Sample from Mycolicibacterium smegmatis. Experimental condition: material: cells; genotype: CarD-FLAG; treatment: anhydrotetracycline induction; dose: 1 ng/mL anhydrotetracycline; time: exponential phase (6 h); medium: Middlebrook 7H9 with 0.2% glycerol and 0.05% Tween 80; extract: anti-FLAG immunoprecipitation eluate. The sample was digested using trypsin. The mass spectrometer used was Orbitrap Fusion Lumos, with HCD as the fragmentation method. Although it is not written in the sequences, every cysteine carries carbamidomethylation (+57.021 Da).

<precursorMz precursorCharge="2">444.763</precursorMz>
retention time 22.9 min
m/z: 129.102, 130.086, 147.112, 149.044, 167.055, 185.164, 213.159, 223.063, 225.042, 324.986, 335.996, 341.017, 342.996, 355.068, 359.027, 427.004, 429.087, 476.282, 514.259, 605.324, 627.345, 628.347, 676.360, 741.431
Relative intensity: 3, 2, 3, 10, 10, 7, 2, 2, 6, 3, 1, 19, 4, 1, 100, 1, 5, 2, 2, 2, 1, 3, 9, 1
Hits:
- LVAESLTR, probability 0.90
Modified residues: none | Chemical formula: C38H69N11O13 | Theoretical neutral mass: 887.5076 Da | Matched intensity: 11% | Bond coverage: 3 of 7 | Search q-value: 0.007 | Protein: Iron-sulfur cluster carrier protein (MSMEG_5068, A0R2D0) | Residues: 305-312
Fragment annotation:
476.282: y4
605.324: y5
676.360: y6
213.159: b2
185.164: a2